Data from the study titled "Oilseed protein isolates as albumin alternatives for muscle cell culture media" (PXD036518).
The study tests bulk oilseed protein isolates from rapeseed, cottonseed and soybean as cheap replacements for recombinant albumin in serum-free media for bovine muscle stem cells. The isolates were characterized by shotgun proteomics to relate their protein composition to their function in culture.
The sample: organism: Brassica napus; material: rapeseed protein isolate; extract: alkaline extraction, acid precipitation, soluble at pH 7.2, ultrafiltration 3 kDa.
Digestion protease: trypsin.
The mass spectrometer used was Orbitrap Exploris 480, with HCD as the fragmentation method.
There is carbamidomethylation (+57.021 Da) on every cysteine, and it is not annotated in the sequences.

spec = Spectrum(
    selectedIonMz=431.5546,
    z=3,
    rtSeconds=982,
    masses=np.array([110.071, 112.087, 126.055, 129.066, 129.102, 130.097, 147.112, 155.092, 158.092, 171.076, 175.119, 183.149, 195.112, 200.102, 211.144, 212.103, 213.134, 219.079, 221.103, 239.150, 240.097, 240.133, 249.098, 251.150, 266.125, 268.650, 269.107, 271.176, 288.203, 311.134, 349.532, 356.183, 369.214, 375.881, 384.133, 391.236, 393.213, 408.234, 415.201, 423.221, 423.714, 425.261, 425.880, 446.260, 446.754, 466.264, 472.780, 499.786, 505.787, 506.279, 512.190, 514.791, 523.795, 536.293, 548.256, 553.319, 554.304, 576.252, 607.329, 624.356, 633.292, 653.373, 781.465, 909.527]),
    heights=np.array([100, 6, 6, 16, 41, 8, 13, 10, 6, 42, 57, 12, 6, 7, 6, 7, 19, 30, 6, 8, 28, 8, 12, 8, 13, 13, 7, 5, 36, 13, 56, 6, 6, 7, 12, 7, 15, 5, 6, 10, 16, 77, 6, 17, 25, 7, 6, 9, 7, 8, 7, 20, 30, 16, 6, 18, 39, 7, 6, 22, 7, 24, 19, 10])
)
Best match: DMHQKVEHIR (low); DMHQKVEHLR (low)
Leucine and isoleucine cannot be told apart here.
Identified fragments for the first candidate: 175.119 -> y1, 288.203 -> y2, 425.261 -> y3, 213.134 -> y3²⁺, 554.304 -> y4, 653.373 -> y5, 781.465 -> y6, 391.236 -> y6²⁺, 909.527 -> y7, 523.795 -> y8²⁺, 349.532 -> y8³⁺, 393.213 -> y9³⁺, 384.133 -> b3, 512.190 -> b4, 158.092 -> y1-NH3, 271.176 -> y2-NH3, 408.234 -> y3-NH3, 536.293 -> y4-H2O, 268.650 -> y4-H2O²⁺, 446.260 -> y7-H2O²⁺, 446.754 -> y7-NH3²⁺, 514.791 -> y8-H2O²⁺, 219.079 -> a2, 425.880 -> prec-NH3³⁺, 251.150 -> internal HI, 266.125 -> internal HQ, 269.107 -> internal MH, 110.071 -> immonium H, 112.087 -> immonium R-NH3